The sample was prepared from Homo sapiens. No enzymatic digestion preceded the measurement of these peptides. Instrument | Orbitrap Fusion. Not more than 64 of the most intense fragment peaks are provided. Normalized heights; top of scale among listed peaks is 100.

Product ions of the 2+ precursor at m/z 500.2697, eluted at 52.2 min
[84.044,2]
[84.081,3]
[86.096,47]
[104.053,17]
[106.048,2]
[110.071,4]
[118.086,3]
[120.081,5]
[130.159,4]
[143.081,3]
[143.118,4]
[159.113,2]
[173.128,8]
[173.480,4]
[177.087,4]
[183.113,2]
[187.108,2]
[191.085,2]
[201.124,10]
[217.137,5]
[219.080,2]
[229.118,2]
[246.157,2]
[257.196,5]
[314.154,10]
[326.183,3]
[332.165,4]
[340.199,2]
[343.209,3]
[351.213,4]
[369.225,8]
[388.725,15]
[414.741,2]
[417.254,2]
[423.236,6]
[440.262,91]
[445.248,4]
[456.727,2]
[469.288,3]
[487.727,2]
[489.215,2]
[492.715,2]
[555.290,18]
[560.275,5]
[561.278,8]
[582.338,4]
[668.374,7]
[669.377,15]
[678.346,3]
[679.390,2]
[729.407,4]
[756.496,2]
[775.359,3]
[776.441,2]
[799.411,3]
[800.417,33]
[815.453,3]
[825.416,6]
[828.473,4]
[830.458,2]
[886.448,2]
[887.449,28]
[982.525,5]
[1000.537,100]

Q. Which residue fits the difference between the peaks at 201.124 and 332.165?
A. The gap comes to 131.041. The residue that fits is methionine (M), residue mass 131.040.

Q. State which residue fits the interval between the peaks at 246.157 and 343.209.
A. A difference of 97.052 is observed; it matches proline (P), residue mass 97.053.

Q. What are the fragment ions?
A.
246.16  y2 +RA
343.21  y3 +P
440.26  y4 +P
555.29  y5 +D
668.37  y6 +I
799.41  y7 +M
886.45  y8 +S
201.12  b2 +IS
332.17  b3 +M
445.25  b4 +I
560.28  b5 +D
326.18  y3-17
423.24  y4-17
183.11  b2-18
314.15  b3-18
173.13  a2
417.25  a4
191.09  internal SM-28
219.08  internal SM
229.12  internal ID
351.21  internal PPR
86.10  imm(L/I)
104.05  imm(M)

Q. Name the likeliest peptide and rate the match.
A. ISMIDPPRA 0.99

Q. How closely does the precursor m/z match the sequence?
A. Calc. m/z 500.2682, error +2.9 ppm.

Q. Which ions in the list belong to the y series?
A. y2, y3, y4, y5, y6, y7 and y8.

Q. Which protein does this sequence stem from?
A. Sodium/potassium-transporting ATPase subunit alpha-1 (ATP1A1, P05023), residues 589 to 597; it is shared, with other genes numbering 1.